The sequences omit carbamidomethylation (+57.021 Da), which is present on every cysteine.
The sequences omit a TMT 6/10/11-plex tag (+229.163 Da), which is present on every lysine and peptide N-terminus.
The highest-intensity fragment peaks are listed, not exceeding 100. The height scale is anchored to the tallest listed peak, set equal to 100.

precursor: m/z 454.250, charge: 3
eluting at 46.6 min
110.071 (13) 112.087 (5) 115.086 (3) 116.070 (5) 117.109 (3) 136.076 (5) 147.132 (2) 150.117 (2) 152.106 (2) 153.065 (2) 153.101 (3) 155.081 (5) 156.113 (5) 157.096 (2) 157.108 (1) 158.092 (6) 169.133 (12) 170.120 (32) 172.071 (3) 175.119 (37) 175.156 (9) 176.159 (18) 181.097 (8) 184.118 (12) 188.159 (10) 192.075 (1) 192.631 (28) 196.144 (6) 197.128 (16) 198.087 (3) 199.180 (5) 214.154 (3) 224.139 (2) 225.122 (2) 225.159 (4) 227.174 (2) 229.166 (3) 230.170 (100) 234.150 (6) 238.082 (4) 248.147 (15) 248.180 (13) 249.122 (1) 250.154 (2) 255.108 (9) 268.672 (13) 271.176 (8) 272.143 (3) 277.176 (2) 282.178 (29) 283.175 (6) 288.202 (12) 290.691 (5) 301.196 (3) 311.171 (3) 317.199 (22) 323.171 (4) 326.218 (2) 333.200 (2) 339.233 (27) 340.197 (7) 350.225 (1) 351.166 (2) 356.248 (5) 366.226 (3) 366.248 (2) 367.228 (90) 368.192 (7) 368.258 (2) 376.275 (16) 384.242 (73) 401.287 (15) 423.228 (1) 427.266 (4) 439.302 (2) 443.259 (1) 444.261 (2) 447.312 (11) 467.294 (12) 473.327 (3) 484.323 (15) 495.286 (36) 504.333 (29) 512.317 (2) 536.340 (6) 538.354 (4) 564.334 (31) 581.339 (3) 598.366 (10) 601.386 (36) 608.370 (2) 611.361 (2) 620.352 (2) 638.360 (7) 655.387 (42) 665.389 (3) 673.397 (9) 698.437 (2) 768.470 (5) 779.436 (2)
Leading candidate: HQIGNT[+79.9663]LIR
Match probability: 99%
Modified residues: phosphorylation on T6 | Chemical formula: C53[13C]4H99N17[15N]O18P | Theoretical neutral mass: 1359.7227 Da | Backbone bonds with an ion: 8 of 8 | Taxon: Homo sapiens | Order taken from the database: none
Peak annotations:
110.071: imm. H
112.087: imm. R-17
157.108: y1-18
158.092: y1-17
175.119: y1
184.118: b1^2
192.631: y3-17^2
230.170: cleaved tag
248.147: b2^2
271.176: y2-17
288.202: y2
333.200: b4^2
339.233: a1
367.228: b1
401.287: y3
467.294: a2
484.323: y4-98
495.286: b2
598.366: y5-98
608.370: b3
655.387: y6-98
665.389: b4
768.470: y7-98
779.436: b5

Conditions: The sample under study is from Homo sapiens. The sample: strain: KKU-100; material: biliary tract cancer cells; extract: IMAC phosphopeptide enrichment. The digesting enzyme was trypsin. The mass spectrometer was Q Exactive.